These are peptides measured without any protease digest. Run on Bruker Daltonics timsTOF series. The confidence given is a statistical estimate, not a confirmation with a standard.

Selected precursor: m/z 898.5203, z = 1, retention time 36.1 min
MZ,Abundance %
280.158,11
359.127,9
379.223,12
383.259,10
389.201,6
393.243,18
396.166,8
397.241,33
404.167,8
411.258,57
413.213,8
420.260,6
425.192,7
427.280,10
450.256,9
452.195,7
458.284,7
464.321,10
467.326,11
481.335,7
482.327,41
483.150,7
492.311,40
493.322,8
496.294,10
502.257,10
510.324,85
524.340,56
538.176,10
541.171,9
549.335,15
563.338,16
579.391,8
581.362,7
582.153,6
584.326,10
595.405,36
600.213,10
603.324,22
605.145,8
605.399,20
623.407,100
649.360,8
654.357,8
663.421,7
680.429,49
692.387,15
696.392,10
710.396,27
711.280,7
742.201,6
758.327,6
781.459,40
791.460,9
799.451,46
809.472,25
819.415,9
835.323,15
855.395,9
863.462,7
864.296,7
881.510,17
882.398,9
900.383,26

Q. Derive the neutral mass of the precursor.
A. Neutral mass = 1 × (m/z − 1.00728) = 897.513 Da.

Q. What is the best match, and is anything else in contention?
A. VPVTLIGEA
Reliability: 99%

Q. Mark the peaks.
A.
- 389.201: y4
- 603.324: y6
- 799.451: y8
- 397.241: b4
- 510.324: b5
- 623.407: b6
- 680.429: b7
- 809.472: b8
- 492.311: b5-18
- 605.399: b6-18
- 791.460: b8-18
- 482.327: a5
- 595.405: a6
- 411.258: internal PVTL
- 524.340: internal PVTLI
- 581.362: internal PVTLIG
- 493.322: b5-18+i

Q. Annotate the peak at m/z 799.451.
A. mz=799.451; ion=y8; description=the last 8 residues (PVTLIGEA), charge 1+

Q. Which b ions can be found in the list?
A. b4, b5, b6, b7 and b8.

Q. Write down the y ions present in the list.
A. y4, y6 and y8.

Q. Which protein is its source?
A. 6-phosphogluconate dehydrogenase, decarboxylating (PGD, P52209), residues 276 to 284.